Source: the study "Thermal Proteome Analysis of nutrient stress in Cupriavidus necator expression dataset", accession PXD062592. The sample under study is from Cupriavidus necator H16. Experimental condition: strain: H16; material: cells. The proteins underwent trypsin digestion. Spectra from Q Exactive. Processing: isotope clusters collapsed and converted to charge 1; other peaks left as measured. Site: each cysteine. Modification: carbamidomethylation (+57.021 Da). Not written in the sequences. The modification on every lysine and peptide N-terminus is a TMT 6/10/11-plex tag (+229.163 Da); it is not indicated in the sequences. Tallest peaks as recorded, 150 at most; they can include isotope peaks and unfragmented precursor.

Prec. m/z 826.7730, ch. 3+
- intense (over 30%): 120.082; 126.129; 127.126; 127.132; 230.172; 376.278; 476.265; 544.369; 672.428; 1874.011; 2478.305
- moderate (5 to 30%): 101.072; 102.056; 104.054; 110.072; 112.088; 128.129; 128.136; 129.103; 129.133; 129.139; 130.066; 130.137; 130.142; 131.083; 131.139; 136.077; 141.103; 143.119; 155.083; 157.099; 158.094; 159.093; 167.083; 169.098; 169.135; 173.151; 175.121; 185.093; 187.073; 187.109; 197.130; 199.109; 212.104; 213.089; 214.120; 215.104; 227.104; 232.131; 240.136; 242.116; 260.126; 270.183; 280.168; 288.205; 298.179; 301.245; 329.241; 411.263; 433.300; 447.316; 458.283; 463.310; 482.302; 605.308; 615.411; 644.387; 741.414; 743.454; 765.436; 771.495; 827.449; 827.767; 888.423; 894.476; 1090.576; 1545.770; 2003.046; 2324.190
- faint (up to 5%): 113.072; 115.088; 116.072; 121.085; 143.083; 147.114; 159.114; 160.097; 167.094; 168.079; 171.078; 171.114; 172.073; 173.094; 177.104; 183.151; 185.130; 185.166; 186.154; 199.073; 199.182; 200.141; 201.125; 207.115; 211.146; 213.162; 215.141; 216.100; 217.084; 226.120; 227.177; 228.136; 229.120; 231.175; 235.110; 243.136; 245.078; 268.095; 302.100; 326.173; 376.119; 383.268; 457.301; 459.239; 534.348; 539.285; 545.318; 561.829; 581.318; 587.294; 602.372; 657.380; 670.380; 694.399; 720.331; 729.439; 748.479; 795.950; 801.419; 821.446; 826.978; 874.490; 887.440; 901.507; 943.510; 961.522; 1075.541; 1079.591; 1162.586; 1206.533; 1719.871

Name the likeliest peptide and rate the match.
1. VESVVMSFIVNRPADEPGFR	99%

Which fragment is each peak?
126.129 = reporter, 127.126 = reporter, 127.132 = reporter, 2478.305 = precursor, 230.172 = tag ion, 120.082 = imm F, 476.265 = y_4, 1874.011 = b_15, 175.121 = y_1, 605.308 = y_5, 128.129 = reporter, 128.136 = reporter, 743.454 = b_5, 129.133 = reporter, 888.423 = y_8, 129.139 = reporter, 2003.046 = b_16, 131.139 = reporter, 644.387 = b_4, 130.142 = reporter, 102.056 = imm E, 301.245 = a_1, 104.054 = imm M, 458.283 = b_2, 130.137 = reporter, 329.241 = b_1, 158.094 = y_1-NH3, 112.088 = imm R-NH3, 1090.576 = b_8-H2O, 545.318 = b_3, 121.085 = imm F M+1, 943.510 = b_7-H2O, 874.490 = b_6, 720.331 = y_6, 459.239 = y_4-NH3, 231.175 = tag ion M+1, 961.522 = b_7, 587.294 = y_5-H2O, 795.950 = b_12 2+, 1075.541 = y_19 2+

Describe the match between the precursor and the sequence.
Calculated m/z 826.7719 implies an error of +1.3 ppm.

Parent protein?
Ribulose bisphosphate carboxylase small subunit, plasmid (cbbS, Q59102), residues 91 to 110 (shared; other genes: 1).

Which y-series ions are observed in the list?
y1, y4, y5, y6, y8 and y19.